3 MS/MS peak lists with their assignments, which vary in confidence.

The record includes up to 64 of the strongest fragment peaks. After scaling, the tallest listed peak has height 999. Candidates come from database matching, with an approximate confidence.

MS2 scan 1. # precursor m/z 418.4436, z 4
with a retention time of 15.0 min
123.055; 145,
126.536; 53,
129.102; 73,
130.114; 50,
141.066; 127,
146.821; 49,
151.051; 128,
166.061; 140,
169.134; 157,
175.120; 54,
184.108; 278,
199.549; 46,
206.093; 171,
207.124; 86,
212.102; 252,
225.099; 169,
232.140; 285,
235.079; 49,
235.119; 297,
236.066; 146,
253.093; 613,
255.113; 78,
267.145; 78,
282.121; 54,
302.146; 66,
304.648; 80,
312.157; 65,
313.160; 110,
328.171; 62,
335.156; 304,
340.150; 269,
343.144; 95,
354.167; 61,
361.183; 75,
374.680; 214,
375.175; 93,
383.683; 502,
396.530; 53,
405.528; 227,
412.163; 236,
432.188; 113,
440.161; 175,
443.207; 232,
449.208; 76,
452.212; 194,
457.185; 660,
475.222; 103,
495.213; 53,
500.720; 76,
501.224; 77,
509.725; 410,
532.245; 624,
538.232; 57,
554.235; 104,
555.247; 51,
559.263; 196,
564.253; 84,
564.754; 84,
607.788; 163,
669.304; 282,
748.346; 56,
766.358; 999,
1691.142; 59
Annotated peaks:
123.055 → b2-H2O
141.066 → b2
175.120 → y1
184.108 → a3
207.124 → internal HP-CO
212.102 → b3
225.099 → internal DH-CO
232.140 → y2
235.119 → internal HP
253.093 → internal DH
312.157 → internal PVD
335.156 → y7++
340.150 → y10+++
343.144 → b4
361.183 → y3
374.680 → y8-H2O++
375.175 → y8-NH3++
383.683 → y8++
405.528 → y12+++
440.161 → b5-NH3
443.207 → y9-H2O++
452.212 → y9++
457.185 → b5
475.222 → y5
500.720 → y10-H2O++
501.224 → y10-H2O++ M+1
509.725 → y10++
532.245 → y6
554.235 → b6
559.263 → y11++
607.788 → y12++
669.304 → y7
748.346 → y8-H2O
766.358 → y8
Match: GT[Dehydrated]AMNPVDHPHGGGEGR (fairly confident, 85%)

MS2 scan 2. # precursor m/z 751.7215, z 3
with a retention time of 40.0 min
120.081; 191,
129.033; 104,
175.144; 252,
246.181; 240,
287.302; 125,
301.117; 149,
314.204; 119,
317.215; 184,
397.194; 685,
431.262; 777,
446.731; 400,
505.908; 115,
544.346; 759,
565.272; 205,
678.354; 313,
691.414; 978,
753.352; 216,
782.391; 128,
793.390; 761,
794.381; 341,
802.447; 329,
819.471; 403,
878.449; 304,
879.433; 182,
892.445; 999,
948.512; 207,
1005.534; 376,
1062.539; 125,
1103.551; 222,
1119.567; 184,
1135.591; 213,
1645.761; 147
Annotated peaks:
120.081 → F immonium
397.194 → y6++
446.731 → y7++
565.272 → y4
678.354 → y5
793.390 → y6
892.445 → y7
1005.534 → y8
1062.539 → y19++
Match: KSVDSAMDAVDKIVDIFENR picked at isotope +1 (fairly confident, 90%)

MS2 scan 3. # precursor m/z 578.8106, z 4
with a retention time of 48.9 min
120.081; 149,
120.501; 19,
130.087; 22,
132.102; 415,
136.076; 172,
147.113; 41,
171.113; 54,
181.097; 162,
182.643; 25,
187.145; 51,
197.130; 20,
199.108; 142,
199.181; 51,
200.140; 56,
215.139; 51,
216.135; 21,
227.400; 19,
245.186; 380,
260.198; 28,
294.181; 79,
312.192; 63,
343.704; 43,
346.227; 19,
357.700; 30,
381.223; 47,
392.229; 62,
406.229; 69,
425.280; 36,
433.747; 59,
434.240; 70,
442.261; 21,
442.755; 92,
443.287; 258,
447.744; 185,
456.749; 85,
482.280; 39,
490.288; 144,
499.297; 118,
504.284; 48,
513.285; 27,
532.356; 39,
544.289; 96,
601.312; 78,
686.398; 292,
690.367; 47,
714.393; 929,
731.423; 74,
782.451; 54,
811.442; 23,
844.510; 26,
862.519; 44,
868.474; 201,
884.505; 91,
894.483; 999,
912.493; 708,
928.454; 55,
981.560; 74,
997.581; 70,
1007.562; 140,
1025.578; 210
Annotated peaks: no assignments
Match: no reliable match

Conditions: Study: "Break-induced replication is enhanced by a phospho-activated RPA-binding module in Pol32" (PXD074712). Species listed for the study: Escherichia coli and Saccharomyces cerevisiae. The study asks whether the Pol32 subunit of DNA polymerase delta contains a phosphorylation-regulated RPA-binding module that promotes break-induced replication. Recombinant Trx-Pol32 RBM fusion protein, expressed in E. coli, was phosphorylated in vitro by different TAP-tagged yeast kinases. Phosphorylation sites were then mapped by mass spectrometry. Trx-Pol32 RBM kinase reactions were reduced with TCEP, alkylated with iodoacetamide, desalted, digested with trypsin, cleaned up on C18, with optional TiO2 phosphopeptide enrichment. nanoLC on PepMap Neo C18, Orbitrap Exploris 480 with FAIMS, DDA HCD. Protease used: trypsin. Spectra were acquired by HCD fragmentation; the instrument was Orbitrap Exploris 480.